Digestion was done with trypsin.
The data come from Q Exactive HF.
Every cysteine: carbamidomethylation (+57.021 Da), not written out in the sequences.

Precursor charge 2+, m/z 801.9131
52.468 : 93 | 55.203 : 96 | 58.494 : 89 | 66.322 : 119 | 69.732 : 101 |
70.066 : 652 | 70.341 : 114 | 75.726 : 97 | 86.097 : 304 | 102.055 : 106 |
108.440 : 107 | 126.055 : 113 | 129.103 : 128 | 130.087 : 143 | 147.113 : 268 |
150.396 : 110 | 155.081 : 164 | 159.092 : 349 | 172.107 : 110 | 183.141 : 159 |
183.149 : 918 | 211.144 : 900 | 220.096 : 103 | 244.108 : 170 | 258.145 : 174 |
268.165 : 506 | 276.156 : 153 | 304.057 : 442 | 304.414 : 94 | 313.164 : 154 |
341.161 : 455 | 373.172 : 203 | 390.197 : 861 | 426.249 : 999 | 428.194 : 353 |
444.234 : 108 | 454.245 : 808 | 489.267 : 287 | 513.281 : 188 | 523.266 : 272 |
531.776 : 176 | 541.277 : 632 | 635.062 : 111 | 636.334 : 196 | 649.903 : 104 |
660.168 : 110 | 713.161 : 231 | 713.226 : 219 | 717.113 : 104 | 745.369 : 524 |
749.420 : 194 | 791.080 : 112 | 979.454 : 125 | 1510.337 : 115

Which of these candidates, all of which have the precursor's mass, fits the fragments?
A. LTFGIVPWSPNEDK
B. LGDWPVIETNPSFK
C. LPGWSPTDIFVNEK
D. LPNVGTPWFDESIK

Candidate C: LPGWSPTDIFVNEK. Match counts for b and y ions: 2 for A, 2 for B, 12 for C and 3 for D.

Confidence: 0.99
Fragment matches:
a4 426.249
a2 183.149
b2 211.144
y3 390.197
b4 454.245
imm. P 70.066
b5 541.277
y13 2+ 745.369
b3 268.165
internal PGW 341.161
internal PGWS 428.194
imm. W 159.092
imm. L/I 86.097
y4 489.267
b5-H2O 523.266
y1 147.113
y3-NH3 373.172
y5 636.334
y6 749.420
a5 513.281
y9 2+ 531.776
y2-H2O 258.145
internal GW 244.108
internal PG 155.081
y2 276.156
y1-NH3 130.087
y1-H2O 129.103
imm. E 102.055